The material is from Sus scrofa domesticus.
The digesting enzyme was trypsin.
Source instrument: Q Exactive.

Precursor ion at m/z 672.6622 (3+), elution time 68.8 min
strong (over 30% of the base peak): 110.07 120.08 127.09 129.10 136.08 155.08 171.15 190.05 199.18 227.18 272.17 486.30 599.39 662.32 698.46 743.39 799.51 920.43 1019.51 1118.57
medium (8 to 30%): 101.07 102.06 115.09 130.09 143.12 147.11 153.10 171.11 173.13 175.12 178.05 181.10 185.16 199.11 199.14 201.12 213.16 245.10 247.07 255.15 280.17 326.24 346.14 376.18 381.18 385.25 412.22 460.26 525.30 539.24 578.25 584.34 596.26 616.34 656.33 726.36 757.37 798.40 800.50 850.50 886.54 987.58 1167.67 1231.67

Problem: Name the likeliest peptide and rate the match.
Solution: (+42.01)-M(+15.99)GPPEGSAPM(+15.99)TSTVITIPR (confidence 99%)

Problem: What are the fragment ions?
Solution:
| m/z | ion |
|---|---|
| 175.12 | y1 |
| 272.17 | y2 |
| 385.25 | y3 |
| 486.30 | y4 |
| 599.39 | y5 |
| 698.46 | y6 |
| 799.51 | y7 |
| 886.54 | y8 |
| 987.58 | y9 |
| 1231.67 | y11 |
| 616.34 | y11^2+ |
| 190.05 | b1 |
| 247.07 | b2 |
| 255.15 | y2-NH3 |
| 1167.67 | y11-CH4SO |
| 584.34 | y11-CH4SO^2+ |
| 346.14 | PM(+15.99)T internal |
| 381.18 | GPPE internal |
| 539.24 | PPEGSA internal |
| 102.06 | imm(E) |

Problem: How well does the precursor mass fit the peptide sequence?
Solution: From the calculated m/z, 672.6641, an error of -2.8 ppm follows.

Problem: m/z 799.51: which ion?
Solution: The peak at m/z 799.51 is y7: the last 7 residues (TVITIPR), charge 1+.

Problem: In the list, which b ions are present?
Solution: b1 and b2.

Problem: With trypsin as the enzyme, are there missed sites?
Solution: No.